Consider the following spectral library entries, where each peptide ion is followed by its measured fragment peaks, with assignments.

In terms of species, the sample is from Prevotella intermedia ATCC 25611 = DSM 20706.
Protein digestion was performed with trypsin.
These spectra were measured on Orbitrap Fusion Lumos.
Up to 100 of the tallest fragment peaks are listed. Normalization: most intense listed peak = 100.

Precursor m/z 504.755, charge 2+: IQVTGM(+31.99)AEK
84.0805 → 3 "K-NH3 immonium" / 86.0961 → 72 "L/I immonium" / 110.0711 → 2 / 110.0962 → 2 / 127.1228 → 4 /
129.1020 → 8 "y1-H2O" / 130.0860 → 2 "y1-NH3" / 131.1177 → 27 / 136.0755 → 2 / 147.1125 → 7 "y1" /
155.1177 → 5 / 175.1186 → 2 / 180.1018 → 1 / 183.1126 → 4 "VT-H2O internal" / 197.1282 → 1 /
200.1393 → 4 "QV-CO internal" / 201.0872 → 1 "AE internal" / 201.1235 → 2 "VT internal" / 208.0967 → 4 / 209.1394 → 1 /
211.1074 → 1 / 214.1549 → 4 "a2" / 220.1080 → 2 / 221.0588 → 1 "GM(+31.99) internal" / 225.1232 → 15 "b2-NH3" /
228.1343 → 2 "QV internal" / 235.1550 → 2 / 237.1349 → 2 / 240.1346 → 2 / 242.1498 → 50 "b2" /
254.1862 → 2 / 258.1448 → 3 "y2-H2O" / 263.1501 → 2 / 274.1873 → 19 / 276.1555 → 4 "y2" /
292.0953 → 2 "GM(+31.99)A internal" / 312.1551 → 2 / 322.1066 → 4 "TGM(+31.99) internal" / 334.6496 → 6 "y6 2+" / 341.2183 → 4 "b3" /
347.1927 → 8 "y3" / 364.1178 → 1 "M(+31.99)AE internal" / 369.1773 → 2 / 373.2348 → 1 / 377.6960 → 4 /
391.2448 → 1 / 393.1438 → 5 "TGM(+31.99)A internal" / 402.2834 → 1 / 421.1389 → 1 "GM(+31.99)AE internal" / 421.1760 → 2 "VTGM(+31.99) internal" /
430.6964 → 2 / 439.2082 → 19 "y8-H2O 2+" / 464.2185 → 2 / 481.2042 → 3 / 490.3135 → 1 /
492.2117 → 2 "y4-H2O" / 495.7752 → 1 / 510.2241 → 3 "y4" / 518.2571 → 1 / 522.1862 → 4 /
532.2067 → 3 / 567.2443 → 19 "y5" / 569.2416 → 1 / 576.2358 → 1 / 603.2445 → 2 /
617.3248 → 4 / 621.2542 → 4 / 650.2815 → 2 "y6-H2O" / 668.2918 → 52 "y6" / 717.3527 → 1 /
731.3027 → 1 / 734.3815 → 5 / 745.4200 → 2 / 749.3465 → 4 "y7-H2O" / 754.3840 → 10 /
766.3525 → 1 / 767.3600 → 100 "y7" / 853.4482 → 3 / 877.4089 → 2 "y8-H2O" / 878.3920 → 23 "y8-NH3" /
895.4177 → 12 "y8"
Estimated confidence: 90%

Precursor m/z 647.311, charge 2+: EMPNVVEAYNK
88.8830 → 4 / 90.3913 → 5 / 95.1680 → 4 / 96.5760 → 5 / 101.0706 → 11 /
102.0548 → 7 "a1" / 103.3785 → 4 / 103.9467 → 4 / 107.0624 → 5 / 108.3382 → 5 /
110.0709 → 7 / 115.0863 → 6 / 120.0807 → 17 / 123.3970 → 6 / 129.0979 → 5 /
129.1021 → 46 "y1-H2O" / 130.0863 → 14 "y1-NH3" / 133.5052 → 6 / 134.4506 → 6 / 136.0755 → 45 "Y immonium" /
144.0807 → 18 / 147.1127 → 26 "y1" / 159.4229 → 7 / 163.0567 → 8 / 167.0815 → 32 /
171.0917 → 11 / 175.1189 → 22 / 178.2460 → 14 / 180.1019 → 10 / 184.1080 → 26 "PN-CO internal" /
185.0920 → 49 / 186.1236 → 8 / 211.1080 → 12 / 212.1029 → 88 "PN internal" / 215.1387 → 7 /
233.0954 → 76 "a2" / 233.1641 → 14 / 235.1441 → 37 / 244.1300 → 10 "y2-NH3" / 255.9373 → 7 /
261.0921 → 9 "b2" / 261.1561 → 24 "y2" / 263.1388 → 11 / 274.1877 → 8 / 279.2061 → 9 /
283.1765 → 15 / 300.1553 → 9 "VEA internal" / 311.1716 → 58 "PNV internal" / 365.2188 → 24 / 410.2402 → 16 "PNVV internal" /
414.2361 → 12 / 424.2185 → 15 "y3" / 454.1748 → 11 "b4-H2O" / 463.2183 → 11 "VEAY internal" / 474.4710 → 8 /
495.2575 → 40 "y4" / 507.2100 → 11 / 517.2698 → 86 "y9 2+" / 539.2828 → 9 "PNVVE internal" / 546.7844 → 8 /
553.2449 → 17 "b5-H2O" / 624.2995 → 61 "y5" / 629.3644 → 13 / 630.3475 → 40 / 650.3573 → 13 /
663.3660 → 9 / 683.0564 → 9 / 723.3677 → 100 "y6" / 800.4783 → 15 / 822.4369 → 56 "y7" /
888.4089 → 11 / 904.5204 → 13 / 914.5049 → 10 / 915.5053 → 18 / 936.4769 → 39 "y8" /
952.4913 → 16 / 1028.5502 → 11 / 1029.5505 → 42 / 1033.5321 → 67 "y9" / 1094.5381 → 9 /
1106.8883 → 9 / 1148.5558 → 12
Estimated confidence: 99%

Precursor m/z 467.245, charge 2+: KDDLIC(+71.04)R
82.6998 → 2 / 84.0803 → 88 "K-NH3 immonium" / 86.0959 → 10 "L/I immonium" / 101.1069 → 7 "a1" / 105.0011 → 3 /
110.0709 → 15 / 112.0864 → 4 "R-NH3 immonium" / 119.1461 → 2 / 119.7246 → 3 / 120.0804 → 6 /
129.1018 → 61 / 130.0863 → 5 / 136.0754 → 6 / 147.1125 → 7 / 161.8250 → 3 /
167.1176 → 4 / 175.1186 → 15 "y1" / 185.0918 → 3 / 185.7519 → 3 / 199.1078 → 5 /
212.1026 → 3 / 215.1217 → 4 / 217.3331 → 3 / 223.1544 → 4 / 223.6158 → 3 /
226.1184 → 7 "b2-H2O" / 227.1022 → 7 "b2-NH3" / 234.1236 → 6 / 244.1282 → 7 "b2" / 246.6347 → 3 /
251.1497 → 4 / 325.0151 → 3 / 330.1426 → 3 / 332.1379 → 10 "y2-NH3" / 342.1285 → 4 "b3-NH3" /
344.1440 → 4 "DDL internal" / 349.1642 → 11 "y2" / 359.1265 → 3 / 359.1530 → 5 "b3" / 370.4961 → 3 /
381.3797 → 3 / 382.0005 → 2 / 458.2395 → 5 "parent-H2O 2+" / 458.7319 → 18 "parent-NH3 2+" / 462.2487 → 16 "y3" /
474.4702 → 3 / 575.3330 → 36 "y4" / 630.2916 → 3 / 643.2660 → 4 / 666.3676 → 4 /
673.4208 → 4 / 683.4545 → 5 / 690.3602 → 52 "y5" / 692.2034 → 3 / 702.0369 → 3 /
787.3674 → 3 / 805.3867 → 100 "y6" / 805.4719 → 5 / 815.3741 → 5
Estimated confidence: 90%